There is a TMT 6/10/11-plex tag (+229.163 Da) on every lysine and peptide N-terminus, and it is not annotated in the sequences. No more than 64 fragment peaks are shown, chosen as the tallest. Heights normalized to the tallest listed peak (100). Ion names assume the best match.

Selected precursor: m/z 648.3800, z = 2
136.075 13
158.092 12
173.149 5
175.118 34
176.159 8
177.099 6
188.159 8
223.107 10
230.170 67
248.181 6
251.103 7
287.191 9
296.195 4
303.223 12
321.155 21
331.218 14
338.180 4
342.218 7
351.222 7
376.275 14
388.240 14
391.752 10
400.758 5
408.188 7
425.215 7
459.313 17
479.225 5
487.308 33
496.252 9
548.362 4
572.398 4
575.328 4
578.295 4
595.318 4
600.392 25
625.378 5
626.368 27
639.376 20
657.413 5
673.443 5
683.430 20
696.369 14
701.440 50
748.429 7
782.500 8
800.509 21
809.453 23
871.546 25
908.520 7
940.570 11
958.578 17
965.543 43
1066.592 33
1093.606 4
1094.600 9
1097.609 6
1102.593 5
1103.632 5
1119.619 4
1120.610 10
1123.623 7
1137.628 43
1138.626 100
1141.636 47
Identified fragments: 175.118 is y1, 338.180 is y2, 425.215 is y3, 496.252 is y4, 595.318 is y5, 696.369 is y6, 809.453 is y7, 908.520 is y8, 965.543 is y9, 331.218 is b1, 388.240 is b2, 487.308 is b3, 600.392 is b4, 701.440 is b5, 800.509 is b6, 871.546 is b7, 958.578 is b8, 158.092 is y1-NH3, 321.155 is y2-NH3, 408.188 is y3-NH3, 479.225 is y4-NH3, 578.295 is y5-NH3, 683.430 is b5-H2O, 782.500 is b6-H2O, 940.570 is b8-H2O, 1103.632 is b9-H2O, 303.223 is a1, 459.313 is a3, 572.398 is a4, 673.443 is a5, 639.376 is parent-H2O++, 223.107 is internal SY-CO, 251.103 is internal SY, 136.075 is Y immonium, 230.170 is cleaved tag
Matches:
1. TGVLTVASYR (confident, 99%)
Modifications: only the fixed ones | Theoretical neutral mass: 1294.7448 Da | Mass error: +0.5 ppm | Bonds covered: 9 of 9 | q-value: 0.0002 | Source protein: procollagen-proline 4-dioxygenase (P4HA2, A0A8C0QLQ2) | Location: 408-417 | Species: Canis lupus | Order not shown by the fragments: none

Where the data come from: Taxon: Canis lupus familiaris. Sample details: strain: MDCK-II. Cleaved with trypsin. Acquisition was done on Orbitrap Fusion Lumos.